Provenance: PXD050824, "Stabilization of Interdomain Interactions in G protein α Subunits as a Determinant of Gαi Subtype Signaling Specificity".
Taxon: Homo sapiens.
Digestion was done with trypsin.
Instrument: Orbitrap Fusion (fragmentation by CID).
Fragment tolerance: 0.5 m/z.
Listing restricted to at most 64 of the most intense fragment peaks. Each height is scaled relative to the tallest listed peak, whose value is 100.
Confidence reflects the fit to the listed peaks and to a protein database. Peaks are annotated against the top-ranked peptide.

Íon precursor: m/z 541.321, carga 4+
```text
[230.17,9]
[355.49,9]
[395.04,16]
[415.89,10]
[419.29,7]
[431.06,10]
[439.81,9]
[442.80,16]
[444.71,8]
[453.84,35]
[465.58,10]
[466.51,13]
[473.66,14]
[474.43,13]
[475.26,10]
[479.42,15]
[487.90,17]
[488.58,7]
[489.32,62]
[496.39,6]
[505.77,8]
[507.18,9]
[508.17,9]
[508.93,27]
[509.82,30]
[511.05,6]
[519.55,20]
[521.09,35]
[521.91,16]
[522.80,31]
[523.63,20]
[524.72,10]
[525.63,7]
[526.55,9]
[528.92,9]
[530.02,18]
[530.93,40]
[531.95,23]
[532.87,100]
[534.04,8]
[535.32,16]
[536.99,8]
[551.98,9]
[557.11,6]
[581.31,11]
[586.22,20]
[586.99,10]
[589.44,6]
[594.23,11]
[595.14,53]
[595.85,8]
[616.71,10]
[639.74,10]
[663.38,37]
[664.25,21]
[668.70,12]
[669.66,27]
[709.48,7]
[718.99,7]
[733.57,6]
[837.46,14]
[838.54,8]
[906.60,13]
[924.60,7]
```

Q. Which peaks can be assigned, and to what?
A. 733.57 -> y2, 415.89 -> y3²⁺, 466.51 -> y4²⁺, 530.93 -> y5²⁺, 595.14 -> y6²⁺, 663.38 -> y7²⁺, 442.80 -> y7³⁺, 581.31 -> b3, 709.48 -> b4, 355.49 -> b4²⁺, 837.46 -> b5, 419.29 -> b5²⁺, 487.90 -> b6²⁺, 551.98 -> b7²⁺, 616.71 -> b8²⁺, 536.99 -> parent-H2O⁴⁺, 838.54 -> b5 isotope

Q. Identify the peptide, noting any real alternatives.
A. [+229.1629]-HTLQQHQETPK[+229.1629]K[+229.1629]
Assignment confidence: very high, 99%

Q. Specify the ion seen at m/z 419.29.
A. m/z 419.29 = b5²⁺; the first 5 residues (HTLQQ), charge 2+.